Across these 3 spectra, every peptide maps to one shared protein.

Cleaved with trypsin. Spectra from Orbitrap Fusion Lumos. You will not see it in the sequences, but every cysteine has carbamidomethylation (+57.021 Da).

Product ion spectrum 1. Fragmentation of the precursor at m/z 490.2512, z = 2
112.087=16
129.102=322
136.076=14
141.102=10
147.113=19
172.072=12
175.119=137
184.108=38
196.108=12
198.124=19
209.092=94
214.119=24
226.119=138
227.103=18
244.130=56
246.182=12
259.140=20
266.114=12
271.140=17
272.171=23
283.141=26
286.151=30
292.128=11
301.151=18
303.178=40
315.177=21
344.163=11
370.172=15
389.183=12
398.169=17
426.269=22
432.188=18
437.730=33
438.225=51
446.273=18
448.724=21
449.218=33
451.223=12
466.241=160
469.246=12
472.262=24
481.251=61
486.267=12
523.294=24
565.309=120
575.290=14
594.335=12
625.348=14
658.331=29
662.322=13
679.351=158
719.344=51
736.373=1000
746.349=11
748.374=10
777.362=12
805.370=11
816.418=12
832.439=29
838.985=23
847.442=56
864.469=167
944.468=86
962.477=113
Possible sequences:
  DKGNVYQR | 99%
Explained peaks:
y6	736.37
y7	864.47
y3	466.24
y5	679.35
b2-H2O	226.12
y1	175.12
y4	565.31
p-H2O++	481.25
b2	244.13
y7-NH3	847.44
y6-NH3	719.34
y2	303.18
y3-NH3	449.22
y2-NH3	286.15
b3-H2O	283.14
int(NV)	214.12
b2-NH3	227.10
b3	301.15
b4-NH3	398.17
int(GNV)	271.14
imm. R-NH3	112.09
imm. Y	136.08
y5-NH3	662.32
int(GN)	172.07
int(YQ)	292.13

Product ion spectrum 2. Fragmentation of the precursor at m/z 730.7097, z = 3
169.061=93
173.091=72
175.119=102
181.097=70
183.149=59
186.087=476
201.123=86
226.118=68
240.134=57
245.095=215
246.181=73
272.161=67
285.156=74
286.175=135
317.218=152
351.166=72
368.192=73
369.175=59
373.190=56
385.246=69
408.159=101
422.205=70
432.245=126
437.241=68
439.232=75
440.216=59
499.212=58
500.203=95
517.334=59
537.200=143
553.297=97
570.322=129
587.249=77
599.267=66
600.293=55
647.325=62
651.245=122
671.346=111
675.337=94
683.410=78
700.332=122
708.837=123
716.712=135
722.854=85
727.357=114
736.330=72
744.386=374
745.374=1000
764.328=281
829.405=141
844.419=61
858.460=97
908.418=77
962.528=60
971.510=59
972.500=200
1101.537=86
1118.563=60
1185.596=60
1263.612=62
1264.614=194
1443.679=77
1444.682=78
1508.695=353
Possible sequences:
  ANVTALLPM(+15.99)YENLPSENAVK | 99%
Explained peaks:
b2	186.09
y7	744.39
int(PM(+15.99)YENL)	764.33
y3	317.22
int(PM(+15.99)YE)	537.20
int(TAL)	286.18
b6	570.32
int(PM(+15.99)YEN)	651.25
y7-NH3	727.36
int(PM(+15.99)Y)	408.16
b6-NH3	553.30
b2-NH3	169.06
b7	683.41
b5-H2O	439.23
b3	285.16
b4-H2O	368.19
y2	246.18
int(VTA)	272.16
y11	1263.61
y6	647.33
b4-NH3	369.18
b5-NH3	440.22
y9	971.51
int(PSENA)	499.21

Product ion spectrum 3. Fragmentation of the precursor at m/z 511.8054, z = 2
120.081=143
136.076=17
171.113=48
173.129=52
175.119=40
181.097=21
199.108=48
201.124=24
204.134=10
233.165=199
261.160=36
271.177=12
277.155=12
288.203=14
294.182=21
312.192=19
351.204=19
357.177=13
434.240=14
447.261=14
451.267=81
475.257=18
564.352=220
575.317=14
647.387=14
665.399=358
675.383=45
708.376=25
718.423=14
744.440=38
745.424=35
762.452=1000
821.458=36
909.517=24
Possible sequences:
  LFPTLYLR | 99%
Explained peaks:
y6	762.45
y5	665.40
y4	564.35
a2	233.17
imm. F	120.08
y3	451.27
int(PT-CO)	171.11
int(PT)	199.11
y1	175.12
y6-H2O	744.44
b2	261.16
y6-NH3	745.42
y7	909.52
int(PTL-H2O)	294.18
int(PT-H2O)	181.10
int(PTL)	312.19
int(PTLY)	475.26
imm. Y	136.08
y2	288.20
y3-NH3	434.24
y5-H2O	647.39
int(LY)	277.16
y2-NH3	271.18

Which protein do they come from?
Cytosol aminopeptidase domain-containing protein (g.27273, A0A1B6GLC1, Cuerna arida).

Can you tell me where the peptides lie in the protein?
DKGNVYQR (21-28), ANVTALLPMYENLPSENAVK (238-257), LFPTLYLR (403-410).

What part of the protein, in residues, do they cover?
They cover 36 of 433 residues (8%).